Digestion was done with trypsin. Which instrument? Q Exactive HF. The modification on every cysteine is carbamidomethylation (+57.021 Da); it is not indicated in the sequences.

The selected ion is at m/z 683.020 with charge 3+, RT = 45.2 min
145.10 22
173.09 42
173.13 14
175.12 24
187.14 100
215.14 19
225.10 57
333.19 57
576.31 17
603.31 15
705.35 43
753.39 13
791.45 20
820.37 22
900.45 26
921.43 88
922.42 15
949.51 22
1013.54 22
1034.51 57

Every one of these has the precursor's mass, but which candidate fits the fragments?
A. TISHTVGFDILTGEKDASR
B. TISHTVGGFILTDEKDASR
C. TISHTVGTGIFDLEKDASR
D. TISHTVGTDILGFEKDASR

B, namely TISHTVGGFILTDEKDASR. b and y ions matched: 5 for A, 11 for B, 5 for C and 5 for D.

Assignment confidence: firm
Peak identities:
175.12 y1
333.19 y3
576.31 y5
705.35 y6
820.37 y7
921.43 y8
1034.51 y9
215.14 b2
753.39 b8
900.45 b9
1013.54 b10
187.14 a2
225.10 SH internal